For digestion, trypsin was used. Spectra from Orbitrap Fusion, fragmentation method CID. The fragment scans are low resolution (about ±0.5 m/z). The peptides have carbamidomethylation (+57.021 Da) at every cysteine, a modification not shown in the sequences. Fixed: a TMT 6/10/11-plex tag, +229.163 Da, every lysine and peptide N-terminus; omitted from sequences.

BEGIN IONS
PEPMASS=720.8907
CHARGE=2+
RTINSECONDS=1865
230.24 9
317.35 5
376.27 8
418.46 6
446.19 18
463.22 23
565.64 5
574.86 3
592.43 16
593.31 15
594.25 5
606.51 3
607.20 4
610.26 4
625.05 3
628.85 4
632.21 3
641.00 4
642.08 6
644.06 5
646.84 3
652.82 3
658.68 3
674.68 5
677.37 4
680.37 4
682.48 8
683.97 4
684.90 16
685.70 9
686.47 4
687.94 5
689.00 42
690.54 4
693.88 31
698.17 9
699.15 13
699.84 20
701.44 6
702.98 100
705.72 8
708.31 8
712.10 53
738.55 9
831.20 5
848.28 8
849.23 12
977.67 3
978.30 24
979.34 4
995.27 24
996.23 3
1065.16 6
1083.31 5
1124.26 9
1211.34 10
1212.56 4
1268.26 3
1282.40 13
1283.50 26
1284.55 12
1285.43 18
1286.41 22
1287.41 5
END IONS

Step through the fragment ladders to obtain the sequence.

A neutral mass of 1439.767 Da follows from the precursor at m/z 720.8907 with charge 2+.

y ladder (C-terminus first), start = water + proton (19.018):
y1 376.27: +357.25 = K(+229.16)
y2 463.22: +86.95 = S
y3 592.43: +129.21 = E
y5 848.28: +255.85 = tentatively Q + Q
y6 995.27: +146.99 = F
y7 1124.26: +128.99 = E
From the end of the y ladder to the whole peptide (MH+): 316.51 = S with the terminal +229.16

For the b series, read from the N-terminus and start from a proton (1.007):
b2 446.19: +445.18 = maybe D + T, or E + S, after taking off the terminal +229.16; order not shown
b? 849.23: +403.04 = a stretch of undetermined residues
b? 978.30: +129.07 = E
MH+ - H2O - last b ion: 444.46 = maybe K(+229.16) + S; order not shown

These steps get as far as SEF[255.85 Da]ESK, leaving the gaps open.

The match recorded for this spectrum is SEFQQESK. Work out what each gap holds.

- QQ: calculated 256.117, observed 255.85
Calculated mass 1439.766 Da; observed 1439.767 Da.

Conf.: high, 98%
Interpreted peaks:
m/z 376.27: y1
m/z 463.22: y2
m/z 592.43: y3
m/z 848.28: y5
m/z 995.27: y6
m/z 1124.26: y7
m/z 446.19: b2
m/z 849.23: b5
m/z 978.30: b6
m/z 712.10: prec-H2O^2
m/z 979.34: b6 iso1
m/z 996.23: y6 iso1